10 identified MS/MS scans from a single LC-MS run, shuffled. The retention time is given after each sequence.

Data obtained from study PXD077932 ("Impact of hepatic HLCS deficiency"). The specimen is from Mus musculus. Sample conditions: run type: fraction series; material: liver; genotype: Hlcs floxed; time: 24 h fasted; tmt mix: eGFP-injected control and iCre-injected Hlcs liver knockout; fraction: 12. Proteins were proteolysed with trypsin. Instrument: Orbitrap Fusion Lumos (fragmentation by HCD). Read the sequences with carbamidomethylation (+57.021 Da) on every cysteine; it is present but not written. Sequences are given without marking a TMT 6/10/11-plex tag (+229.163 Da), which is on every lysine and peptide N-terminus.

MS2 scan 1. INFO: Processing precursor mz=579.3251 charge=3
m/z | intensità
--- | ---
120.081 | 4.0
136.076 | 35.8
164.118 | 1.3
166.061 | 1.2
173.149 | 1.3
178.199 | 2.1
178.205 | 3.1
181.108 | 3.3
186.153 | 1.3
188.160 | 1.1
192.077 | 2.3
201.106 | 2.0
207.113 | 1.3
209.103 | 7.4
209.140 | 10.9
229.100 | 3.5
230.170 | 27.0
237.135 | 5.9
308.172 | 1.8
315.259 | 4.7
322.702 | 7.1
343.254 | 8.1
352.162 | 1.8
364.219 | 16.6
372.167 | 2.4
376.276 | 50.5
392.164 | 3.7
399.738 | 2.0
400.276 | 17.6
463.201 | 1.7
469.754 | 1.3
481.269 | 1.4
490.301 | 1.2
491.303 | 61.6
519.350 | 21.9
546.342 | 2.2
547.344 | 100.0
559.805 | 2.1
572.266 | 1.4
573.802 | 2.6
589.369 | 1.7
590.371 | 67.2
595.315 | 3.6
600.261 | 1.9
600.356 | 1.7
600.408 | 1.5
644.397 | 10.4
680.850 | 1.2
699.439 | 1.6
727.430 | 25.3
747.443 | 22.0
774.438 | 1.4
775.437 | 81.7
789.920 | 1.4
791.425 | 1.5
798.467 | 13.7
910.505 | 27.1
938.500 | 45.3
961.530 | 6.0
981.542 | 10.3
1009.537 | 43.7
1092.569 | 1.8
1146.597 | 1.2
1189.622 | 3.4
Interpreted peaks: 547.344 (b3), 775.437 (b5), 590.371 (y3), 491.303 (y2), 376.276 (y1), 938.500 (b6), 1009.537 (b7), 136.076 (imm(Y)), 910.505 (a6), 230.170 (tag ion), 727.430 (y4), 747.443 (a5), 519.350 (a3), 400.276 (b2), 364.219 (y4++), 798.467 (y5), 209.140 (int HV-CO), 644.397 (b4), 981.542 (a7), 343.254 (b1), 209.103 (int AH), 961.530 (y6), 237.135 (int HV), 315.259 (a1), 120.081 (imm(F)), 392.164 (int PMY), 595.315 (y8++), 229.100 (int PM), 1189.622 (y8), 181.108 (int AH-CO), 573.802 (b8++), 372.167 (int YAH), 399.738 (y5++), 201.106 (int PM-CO), 600.261 (int PMYAH), 1092.569 (y7), 308.172 (int AHV), 352.162 (int HVD), 463.201 (int PMYA), 481.269 (y6++), 680.850 (b10++), 1146.597 (b8)
Sequence: LGFPMYAHVDK
Reliability: 99%
Elution time: 60.0 minutes

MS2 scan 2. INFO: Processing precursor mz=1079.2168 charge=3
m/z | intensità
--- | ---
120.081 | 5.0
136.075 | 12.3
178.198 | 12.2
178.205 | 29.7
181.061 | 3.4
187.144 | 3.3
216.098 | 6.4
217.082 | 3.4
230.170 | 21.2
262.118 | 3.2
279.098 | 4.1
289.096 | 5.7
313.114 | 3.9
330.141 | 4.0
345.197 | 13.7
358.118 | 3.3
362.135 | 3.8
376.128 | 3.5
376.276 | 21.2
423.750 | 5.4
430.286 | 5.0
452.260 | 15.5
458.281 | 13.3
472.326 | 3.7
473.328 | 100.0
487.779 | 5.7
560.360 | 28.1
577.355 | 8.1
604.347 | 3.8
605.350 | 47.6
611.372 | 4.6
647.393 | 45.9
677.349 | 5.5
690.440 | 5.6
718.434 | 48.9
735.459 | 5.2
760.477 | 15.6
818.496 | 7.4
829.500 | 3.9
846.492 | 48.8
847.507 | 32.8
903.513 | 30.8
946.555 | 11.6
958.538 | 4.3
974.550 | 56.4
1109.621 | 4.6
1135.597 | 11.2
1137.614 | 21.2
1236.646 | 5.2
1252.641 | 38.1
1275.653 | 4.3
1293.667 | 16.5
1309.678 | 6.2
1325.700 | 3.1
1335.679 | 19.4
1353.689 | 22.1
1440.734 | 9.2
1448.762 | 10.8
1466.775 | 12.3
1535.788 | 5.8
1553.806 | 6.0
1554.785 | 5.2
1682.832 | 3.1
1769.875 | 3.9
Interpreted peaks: 473.328 (y2), 974.550 (b7), 718.434 (b4), 846.492 (b5), 605.350 (b3), 647.393 (y4), 1252.641 (b9), 847.507 (y6), 903.513 (b6), 560.360 (y3), 1353.689 (b10), 1137.614 (b8), 230.170 (tag ion), 376.276 (y1), 1335.679 (b10-H2O), 1293.667 (y10), 760.477 (y5), 345.197 (b1), 458.281 (b2), 136.075 (imm(Y)), 1466.775 (b11), 946.555 (a7), 1135.597 (y8), 1448.762 (b11-H2O), 1440.734 (y11), 577.355 (a3), 818.496 (a5), 216.098 (int SQ), 1553.806 (b12), 1535.788 (b12-H2O), 289.096 (int CQ), 690.440 (a4), 1236.646 (y9), 1554.785 (y12), 430.286 (a2), 120.081 (imm(F)), 1109.621 (a8), 1275.653 (y10-H2O), 958.538 (y7-NH3), 279.098 (int YD), 330.141 (int SQN), 829.500 (y6-H2O), 1769.875 (y14), 376.128 (int CQS), 217.082 (int DT), 358.118 (int CQS-H2O), 262.118 (int NF), 1325.700 (a10), 1682.832 (y13)
Sequence: DLFLQGAYDTISQNFGTCQSLSSPK
Reliability: 99%
Elution time: 74.9 minutes

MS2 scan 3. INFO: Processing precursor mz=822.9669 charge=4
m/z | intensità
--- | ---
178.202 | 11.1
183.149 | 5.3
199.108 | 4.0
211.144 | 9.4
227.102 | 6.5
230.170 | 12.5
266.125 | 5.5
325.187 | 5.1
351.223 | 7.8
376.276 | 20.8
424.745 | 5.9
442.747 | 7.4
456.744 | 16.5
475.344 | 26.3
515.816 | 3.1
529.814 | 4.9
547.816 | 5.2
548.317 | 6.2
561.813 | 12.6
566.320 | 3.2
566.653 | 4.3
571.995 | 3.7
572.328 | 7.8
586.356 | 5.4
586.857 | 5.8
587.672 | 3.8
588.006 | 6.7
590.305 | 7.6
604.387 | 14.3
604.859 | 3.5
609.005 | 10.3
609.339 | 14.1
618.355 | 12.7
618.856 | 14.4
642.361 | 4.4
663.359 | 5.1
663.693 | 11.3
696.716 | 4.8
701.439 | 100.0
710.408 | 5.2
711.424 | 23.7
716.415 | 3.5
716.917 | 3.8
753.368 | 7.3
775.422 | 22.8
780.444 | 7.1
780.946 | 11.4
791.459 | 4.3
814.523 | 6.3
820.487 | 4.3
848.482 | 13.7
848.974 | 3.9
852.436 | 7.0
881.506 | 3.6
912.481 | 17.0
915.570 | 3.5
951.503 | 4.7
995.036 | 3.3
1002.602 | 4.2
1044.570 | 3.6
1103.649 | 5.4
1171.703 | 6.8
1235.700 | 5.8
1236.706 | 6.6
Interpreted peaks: 701.439 (y4), 475.344 (y2), 711.424 (b5-CH4SO), 775.422 (b5), 376.276 (y1), 912.481 (b6), 456.744 (b6++), 618.856 (b9++ isotope), 604.387 (y3), 609.339 (b14+++ isotope), 848.482 (b6-CH4SO), 618.355 (b9++), 561.813 (b8++), 230.170 (tag ion), 780.946 (b12++ isotope), 663.693 (b15+++ isotope), 609.005 (b14+++), 211.144 (int PL), 351.223 (y4++), 590.305 (int PVQHQ), 753.368 (int PVQHQY), 780.444 (b12++), 1171.703 (b9-CH4SO), 1236.706 (b9 isotope), 227.102 (int PE), 814.523 (y5), 1235.700 (b9), 266.125 (int QH), 1103.649 (y8), 183.149 (int PL-CO), 325.187 (int PVQ), 663.359 (b15+++), 566.653 (b13+++ isotope), 1002.602 (y7), 199.108 (int PE-CO), 848.974 (b13++), 716.917 (b11++ isotope), 716.415 (b11++), 915.570 (y6), 566.320 (b13+++)
Sequence: M(ox)IGLDHPLIPVQHQYVVTSTIPEVK
Reliability: 99%
Elution time: 62.6 minutes

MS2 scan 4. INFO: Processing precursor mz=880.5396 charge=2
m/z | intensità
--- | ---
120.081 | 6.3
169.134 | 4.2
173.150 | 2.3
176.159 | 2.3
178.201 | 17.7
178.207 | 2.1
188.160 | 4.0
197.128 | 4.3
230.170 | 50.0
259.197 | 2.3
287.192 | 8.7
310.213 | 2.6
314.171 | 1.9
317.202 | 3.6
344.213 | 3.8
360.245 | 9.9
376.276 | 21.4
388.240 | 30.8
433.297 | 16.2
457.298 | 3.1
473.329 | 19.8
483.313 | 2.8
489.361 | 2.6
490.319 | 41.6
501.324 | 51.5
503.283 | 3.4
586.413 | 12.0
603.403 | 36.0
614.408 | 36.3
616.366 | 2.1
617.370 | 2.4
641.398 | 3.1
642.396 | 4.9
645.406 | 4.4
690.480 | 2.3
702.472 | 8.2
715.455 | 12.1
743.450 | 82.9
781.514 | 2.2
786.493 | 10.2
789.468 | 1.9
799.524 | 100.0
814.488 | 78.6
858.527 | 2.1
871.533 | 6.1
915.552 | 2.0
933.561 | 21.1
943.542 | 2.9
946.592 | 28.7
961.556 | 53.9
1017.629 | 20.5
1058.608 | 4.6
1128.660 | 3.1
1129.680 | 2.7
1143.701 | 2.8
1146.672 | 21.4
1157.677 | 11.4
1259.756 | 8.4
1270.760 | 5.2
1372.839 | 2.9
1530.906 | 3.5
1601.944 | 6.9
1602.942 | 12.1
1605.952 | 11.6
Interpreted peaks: 799.524 (y6), 743.450 (b5), 814.488 (b6), 961.556 (b7), 501.324 (b3), 230.170 (tag ion), 490.319 (y3), 614.408 (b4), 603.403 (y4), 388.240 (b2), 946.592 (y7), 376.276 (y1), 1146.672 (y9), 933.561 (a7), 1017.629 (y8), 473.329 (a3), 433.297 (y2), 715.455 (a5), 586.413 (a4), 1157.677 (b9), 786.493 (a6), 360.245 (a2), 287.192 (b1), 1259.756 (y10), 702.472 (y5), 120.081 (imm(F)), 871.533 (parent-H2O++), 1270.760 (b10), 1058.608 (b8), 197.128 (int PV), 169.134 (int PV-CO), 1128.660 (y9-H2O), 1372.839 (y11), 943.542 (b7-H2O), 483.313 (b3-H2O), 1129.680 (a9), 310.213 (int PVL), 259.197 (a1), 314.171 (int IEA)
Sequence: GTLIEAFPVLGGK
Reliability: 99%
Elution time: 71.1 minutes

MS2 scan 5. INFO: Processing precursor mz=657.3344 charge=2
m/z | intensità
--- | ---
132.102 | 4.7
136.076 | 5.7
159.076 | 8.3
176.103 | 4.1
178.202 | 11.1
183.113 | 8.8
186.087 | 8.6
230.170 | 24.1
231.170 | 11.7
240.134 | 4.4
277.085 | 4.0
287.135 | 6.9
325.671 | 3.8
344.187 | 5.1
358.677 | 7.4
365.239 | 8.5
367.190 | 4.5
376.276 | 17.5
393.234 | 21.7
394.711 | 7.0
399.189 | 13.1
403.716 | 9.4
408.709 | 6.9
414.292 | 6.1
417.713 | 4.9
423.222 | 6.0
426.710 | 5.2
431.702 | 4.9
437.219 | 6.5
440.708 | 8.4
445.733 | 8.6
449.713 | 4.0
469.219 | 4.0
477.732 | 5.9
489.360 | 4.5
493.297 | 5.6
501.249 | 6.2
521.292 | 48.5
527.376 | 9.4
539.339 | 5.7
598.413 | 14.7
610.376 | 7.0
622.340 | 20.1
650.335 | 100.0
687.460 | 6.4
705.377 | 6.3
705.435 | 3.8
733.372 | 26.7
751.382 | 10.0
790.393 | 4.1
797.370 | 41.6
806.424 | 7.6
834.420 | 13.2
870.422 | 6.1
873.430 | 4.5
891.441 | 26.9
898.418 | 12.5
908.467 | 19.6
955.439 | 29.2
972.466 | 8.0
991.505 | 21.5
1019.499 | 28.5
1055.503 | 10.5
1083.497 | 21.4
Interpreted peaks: 650.335 (b3), 521.292 (b2), 797.370 (b4), 955.439 (b6), 1019.499 (b7-CH4SO), 891.441 (b6-CH4SO), 733.372 (b4-CH4SO), 230.170 (tag ion), 393.234 (b1), 1083.497 (b7), 622.340 (a3), 834.420 (b5-CH4SO), 898.418 (b5), 231.170 (y2), 1055.503 (a7), 186.087 (int GQ), 365.239 (a1), 159.076 (int TG), 287.135 (int TGQ), 870.422 (a5), 136.076 (imm(Y)), 493.297 (a2), 132.102 (y1), 277.085 (int EM(ox))
Sequence: YQEM(ox)TGQVL
Reliability: 99%
Elution time: 50.8 minutes

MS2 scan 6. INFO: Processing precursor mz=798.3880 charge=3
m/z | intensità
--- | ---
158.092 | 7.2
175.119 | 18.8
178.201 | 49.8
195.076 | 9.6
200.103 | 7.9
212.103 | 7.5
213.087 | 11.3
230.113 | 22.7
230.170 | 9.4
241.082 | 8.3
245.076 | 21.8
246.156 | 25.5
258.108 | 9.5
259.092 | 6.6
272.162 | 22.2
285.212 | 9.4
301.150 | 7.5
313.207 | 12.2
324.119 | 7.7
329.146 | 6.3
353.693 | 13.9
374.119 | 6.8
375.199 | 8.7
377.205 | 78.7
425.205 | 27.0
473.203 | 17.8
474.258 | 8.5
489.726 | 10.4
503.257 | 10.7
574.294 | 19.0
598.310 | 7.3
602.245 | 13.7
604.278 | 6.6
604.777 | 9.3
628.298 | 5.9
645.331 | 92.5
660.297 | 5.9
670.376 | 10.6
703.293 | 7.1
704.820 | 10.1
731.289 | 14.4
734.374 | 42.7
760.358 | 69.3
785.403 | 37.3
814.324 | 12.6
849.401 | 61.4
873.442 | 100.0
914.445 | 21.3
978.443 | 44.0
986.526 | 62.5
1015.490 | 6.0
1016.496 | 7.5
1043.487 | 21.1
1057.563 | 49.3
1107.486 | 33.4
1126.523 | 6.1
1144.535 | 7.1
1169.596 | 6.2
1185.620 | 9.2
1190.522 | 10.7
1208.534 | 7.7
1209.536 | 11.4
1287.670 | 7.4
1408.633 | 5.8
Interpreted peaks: 873.442 (y8), 645.331 (y6), 377.205 (b1), 760.358 (y7), 986.526 (y9), 849.401 (b5), 1057.563 (y10), 978.443 (b6), 734.374 (b4), 785.403 (b5-CH4SO), 1107.486 (b7), 246.156 (y2), 230.113 (int TQ), 245.076 (int DE), 914.445 (b6-CH4SO), 1043.487 (b7-CH4SO), 574.294 (y5), 175.119 (y1), 473.203 (int PPYD), 731.289 (int PPYDEE), 602.245 (int PPYDE), 1209.536 (b8 isotope), 1190.522 (b8-H2O), 503.257 (y4), 670.376 (b4-CH4SO), 258.108 (int QE), 230.170 (tag ion), 1185.620 (y11), 375.199 (y3), 474.258 (b2), 241.082 (int EE-H2O), 200.103 (int QA), 1208.534 (b8), 212.103 (int TQ-H2O), 301.150 (int TQA), 158.092 (y1-NH3), 1144.535 (b8-CH4SO), 374.119 (int DEE), 259.092 (int EE), 329.146 (int AQE)
Sequence: M(ox)PPYDEETQAIIDAAQEAR
Reliability: 99%
Elution time: 64.3 minutes

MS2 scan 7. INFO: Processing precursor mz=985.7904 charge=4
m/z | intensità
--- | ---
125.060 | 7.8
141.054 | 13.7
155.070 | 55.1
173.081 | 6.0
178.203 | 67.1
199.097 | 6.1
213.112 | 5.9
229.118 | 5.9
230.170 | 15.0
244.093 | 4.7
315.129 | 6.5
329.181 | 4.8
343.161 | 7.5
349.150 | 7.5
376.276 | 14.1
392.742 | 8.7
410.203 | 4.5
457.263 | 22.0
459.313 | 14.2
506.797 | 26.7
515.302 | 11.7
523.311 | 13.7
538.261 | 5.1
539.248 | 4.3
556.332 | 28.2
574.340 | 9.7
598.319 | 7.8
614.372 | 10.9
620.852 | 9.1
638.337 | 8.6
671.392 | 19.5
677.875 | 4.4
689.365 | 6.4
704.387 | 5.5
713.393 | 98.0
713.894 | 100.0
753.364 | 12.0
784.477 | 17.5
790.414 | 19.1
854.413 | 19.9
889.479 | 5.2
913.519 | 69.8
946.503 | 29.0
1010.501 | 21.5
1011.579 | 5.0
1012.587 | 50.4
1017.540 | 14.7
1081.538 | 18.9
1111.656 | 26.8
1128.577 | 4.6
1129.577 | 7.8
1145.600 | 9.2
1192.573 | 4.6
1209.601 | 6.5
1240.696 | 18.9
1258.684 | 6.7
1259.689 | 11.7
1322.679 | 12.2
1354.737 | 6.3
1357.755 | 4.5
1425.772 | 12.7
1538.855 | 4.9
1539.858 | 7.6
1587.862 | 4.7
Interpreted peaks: 913.519 (b7), 1012.587 (b8), 946.503 (y7-CH4SO), 1111.656 (b9), 1010.501 (y7), 854.413 (y5), 671.392 (b5), 790.414 (y5-CH4SO), 1081.538 (y8), 1240.696 (b10), 784.477 (b6), 230.170 (tag ion), 1017.540 (y8-CH4SO), 459.313 (y2-CH4SO), 376.276 (y1), 523.311 (y2), 1425.772 (b12), 1322.679 (y10), 753.364 (y4), 515.302 (b3), 614.372 (b4), 574.340 (y3-CH4SO), 1145.600 (y9-CH4SO), 638.337 (y3), 598.319 (int PTATQV), 1539.858 (b13 isotope), 343.161 (int VEN), 1258.684 (y10-CH4SO), 1209.601 (y9), 315.129 (int ENA), 689.365 (y4-CH4SO), 1354.737 (b11), 889.479 (y6-CH4SO), 1538.855 (b13), 329.181 (int TQV), 1192.573 (y9-NH3), 1357.755 (y11-CH4SO)
Sequence: GLDVGLEVVENALLALQGPTATQVLQAGVTDDM(ox)K
Reliability: 99%
Elution time: 82.0 minutes

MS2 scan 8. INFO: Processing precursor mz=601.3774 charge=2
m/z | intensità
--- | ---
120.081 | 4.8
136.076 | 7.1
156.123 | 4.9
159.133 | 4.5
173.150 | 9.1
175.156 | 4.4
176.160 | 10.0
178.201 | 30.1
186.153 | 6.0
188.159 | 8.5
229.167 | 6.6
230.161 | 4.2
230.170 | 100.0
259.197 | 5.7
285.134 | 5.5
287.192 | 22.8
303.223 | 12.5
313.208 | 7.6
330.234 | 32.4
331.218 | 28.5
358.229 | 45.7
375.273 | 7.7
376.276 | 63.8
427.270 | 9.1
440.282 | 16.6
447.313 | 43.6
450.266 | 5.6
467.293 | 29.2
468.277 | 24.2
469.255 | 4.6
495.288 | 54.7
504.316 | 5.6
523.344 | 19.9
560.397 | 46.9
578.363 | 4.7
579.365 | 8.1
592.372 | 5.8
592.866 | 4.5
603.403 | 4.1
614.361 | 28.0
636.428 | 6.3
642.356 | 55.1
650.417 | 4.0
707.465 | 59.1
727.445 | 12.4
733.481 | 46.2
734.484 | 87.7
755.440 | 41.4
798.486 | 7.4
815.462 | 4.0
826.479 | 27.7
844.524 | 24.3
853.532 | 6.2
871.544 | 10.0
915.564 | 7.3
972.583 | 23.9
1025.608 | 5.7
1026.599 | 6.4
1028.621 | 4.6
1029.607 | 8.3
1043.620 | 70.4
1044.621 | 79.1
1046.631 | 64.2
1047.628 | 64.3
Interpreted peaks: 230.170 (tag ion), 376.276 (y1), 707.465 (y4), 642.356 (b4), 495.288 (b3), 560.397 (y3), 358.229 (b2), 447.313 (y2), 755.440 (b5), 330.234 (a2), 467.293 (a3), 614.361 (a4), 826.479 (b6), 844.524 (y5), 287.192 (b1), 727.445 (a5), 798.486 (a6), 915.564 (y6), 592.372 (parent-H2O++), 259.197 (a1), 120.081 (imm(F)), 469.255 (int AHFL), 592.866 (parent-NH3++)
Sequence: GAHFLAK
Reliability: 99%
Elution time: 38.9 minutes

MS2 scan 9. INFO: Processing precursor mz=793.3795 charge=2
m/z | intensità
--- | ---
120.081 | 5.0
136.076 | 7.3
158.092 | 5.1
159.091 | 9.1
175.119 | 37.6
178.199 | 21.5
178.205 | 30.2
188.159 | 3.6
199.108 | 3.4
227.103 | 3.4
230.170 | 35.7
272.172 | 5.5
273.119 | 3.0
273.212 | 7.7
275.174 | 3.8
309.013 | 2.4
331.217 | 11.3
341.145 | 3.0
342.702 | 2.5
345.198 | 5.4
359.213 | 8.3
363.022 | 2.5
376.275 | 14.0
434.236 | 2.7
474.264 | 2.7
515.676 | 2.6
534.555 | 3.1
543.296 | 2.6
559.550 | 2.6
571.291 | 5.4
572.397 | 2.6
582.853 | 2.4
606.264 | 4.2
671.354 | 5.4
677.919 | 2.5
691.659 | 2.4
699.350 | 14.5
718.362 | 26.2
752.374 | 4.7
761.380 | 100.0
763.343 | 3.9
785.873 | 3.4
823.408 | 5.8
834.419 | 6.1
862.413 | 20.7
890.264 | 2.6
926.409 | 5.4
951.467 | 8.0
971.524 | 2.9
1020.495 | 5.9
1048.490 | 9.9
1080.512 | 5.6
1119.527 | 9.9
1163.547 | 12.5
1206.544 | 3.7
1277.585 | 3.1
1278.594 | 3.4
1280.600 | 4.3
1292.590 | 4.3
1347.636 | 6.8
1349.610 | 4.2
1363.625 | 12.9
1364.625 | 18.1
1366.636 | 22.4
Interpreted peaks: 761.380 (parent-CH4SO++), 175.119 (y1), 230.170 (tag ion), 862.413 (b5-CH4SO), 699.350 (b4-CH4SO), 1163.547 (y9-CH4SO), 331.217 (a1), 1119.527 (b7-CH4SO), 1048.490 (b6-CH4SO), 159.091 (imm(W)), 359.213 (b1), 951.467 (y7), 136.076 (imm(Y)), 1347.636 (b9-CH4SO), 823.408 (y6), 1080.512 (y8), 926.409 (b5), 571.291 (b3-CH4SO), 158.092 (y1-NH3), 763.343 (b4), 1278.594 (b8-H2O), 273.119 (y2-NH3), 474.264 (y4)
Sequence: EM(ox)EQYWAIDR
Reliability: 99%
Elution time: 53.7 minutes

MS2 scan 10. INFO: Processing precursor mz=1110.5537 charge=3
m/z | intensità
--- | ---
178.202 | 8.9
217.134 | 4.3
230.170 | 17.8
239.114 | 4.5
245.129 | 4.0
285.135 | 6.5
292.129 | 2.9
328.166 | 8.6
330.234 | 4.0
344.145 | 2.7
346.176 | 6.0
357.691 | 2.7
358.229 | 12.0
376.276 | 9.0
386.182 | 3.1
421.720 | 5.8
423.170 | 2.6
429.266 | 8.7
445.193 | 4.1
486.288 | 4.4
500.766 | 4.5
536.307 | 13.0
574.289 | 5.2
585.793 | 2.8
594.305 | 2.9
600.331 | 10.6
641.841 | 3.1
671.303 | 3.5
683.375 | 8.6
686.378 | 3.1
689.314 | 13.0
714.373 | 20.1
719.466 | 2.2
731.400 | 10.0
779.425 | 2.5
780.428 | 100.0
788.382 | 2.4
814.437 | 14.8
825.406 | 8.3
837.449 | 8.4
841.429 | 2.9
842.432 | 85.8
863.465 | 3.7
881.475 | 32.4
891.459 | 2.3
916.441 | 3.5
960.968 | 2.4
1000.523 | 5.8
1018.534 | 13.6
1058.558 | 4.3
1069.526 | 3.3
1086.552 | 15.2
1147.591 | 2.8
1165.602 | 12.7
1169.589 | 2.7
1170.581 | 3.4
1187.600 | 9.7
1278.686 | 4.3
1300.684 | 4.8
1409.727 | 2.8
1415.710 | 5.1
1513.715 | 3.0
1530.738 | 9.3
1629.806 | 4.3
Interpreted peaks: 780.428 (y4), 842.432 (b6), 881.475 (y5), 714.373 (b5), 230.170 (tag ion), 1086.552 (b8), 814.437 (a6), 1018.534 (y6), 689.314 (int PFTLDD), 536.307 (y2), 1165.602 (y7), 358.229 (b1), 600.331 (b4), 1187.600 (b9), 1530.738 (b12), 376.276 (y1), 429.266 (b2), 328.166 (int PFT-H2O), 683.375 (y3), 825.406 (b6-NH3), 285.135 (int FH), 346.176 (int PFT), 1000.523 (y6-H2O), 574.289 (int PFTLD), 1415.710 (b11), 1300.684 (b10), 239.114 (int HT), 500.766 (y6-H2O++), 486.288 (b3), 1629.806 (b13), 217.134 (int PF-CO), 1278.686 (y8), 1058.558 (a8), 445.193 (int TLDD), 245.129 (int PF), 330.234 (a1), 863.465 (y5-H2O), 1170.581 (b9-NH3), 1069.526 (b8-NH3), 686.378 (a5), 386.182 (int FHT), 1513.715 (b12-NH3), 292.129 (int QY), 1409.727 (y9), 1147.591 (y7-H2O), 1169.589 (b9-H2O), 344.145 (int LDD), 423.170 (int QYM), 891.459 (y12-H2O++)
Sequence: QAGNNQPFTLDDVQYMIFHTPFCK
Reliability: 99%
Elution time: 77.4 minutes